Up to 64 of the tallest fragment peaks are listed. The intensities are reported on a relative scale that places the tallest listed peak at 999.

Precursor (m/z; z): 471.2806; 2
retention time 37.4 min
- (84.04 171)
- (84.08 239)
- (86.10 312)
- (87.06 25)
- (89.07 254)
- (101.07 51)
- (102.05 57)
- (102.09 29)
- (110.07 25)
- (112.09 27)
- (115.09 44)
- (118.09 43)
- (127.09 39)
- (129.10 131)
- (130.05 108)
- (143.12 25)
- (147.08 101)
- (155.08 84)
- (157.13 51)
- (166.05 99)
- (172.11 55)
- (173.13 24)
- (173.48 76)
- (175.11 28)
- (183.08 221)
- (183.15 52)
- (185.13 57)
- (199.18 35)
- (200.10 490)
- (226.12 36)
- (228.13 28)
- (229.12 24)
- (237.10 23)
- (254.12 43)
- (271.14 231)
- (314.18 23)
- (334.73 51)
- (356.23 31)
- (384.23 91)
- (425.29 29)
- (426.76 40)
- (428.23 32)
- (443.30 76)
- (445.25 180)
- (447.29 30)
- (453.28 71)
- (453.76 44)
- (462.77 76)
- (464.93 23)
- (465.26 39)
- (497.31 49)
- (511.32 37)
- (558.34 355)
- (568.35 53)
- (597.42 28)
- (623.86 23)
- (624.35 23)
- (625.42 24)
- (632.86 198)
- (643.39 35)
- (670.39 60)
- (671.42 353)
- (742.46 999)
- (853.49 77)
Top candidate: AQALINRGV [almost certain]
Modifications: none; Chemical formula: C40H72N14O12; Monoisotopic mass: 940.5454 Da; Precursor error: +1.3 ppm; Explained intensity: 63%; Cleavages seen: 6 of 8; From protein: 28S rRNA (cytosine(4447)-C(5))-methyltransferase (NOP2, P46087); Species: Homo sapiens; Precursor neutral mass: 940.547 Da
Peak annotations:
742.46: y7
200.10: b2
558.34: y5
671.42: y6
86.10: immonium L/I
271.14: b3
183.08: b2-NH3
445.25: y4
84.04: immonium Q-NH3
384.23: b4
853.49: y8-NH3
462.77: parent-NH3++
185.13: int. AL
172.11: a2
101.07: immonium Q
157.13: int. AL-CO
497.31: b5
118.09: y1
428.23: y4-NH3
356.23: a4
175.11: y2
228.13: int. IN
112.09: immonium R-NH3
87.06: immonium N
314.18: y3-NH3

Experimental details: Sample origin: Homo sapiens. Recorded for this sample: run type: fraction series; strain: SK-N-MC expressing HLA-A*02:01; material: cells; health: Ewing sarcoma; treatment: interferon gamma; dose: 100 IU/mL; time: 24 h; extract: HLA class I peptides (bb7.2 immunoprecipitation); fraction: 4. A protease was not used on the sample before the peptides were measured. Which instrument and fragmentation? Orbitrap Fusion and HCD.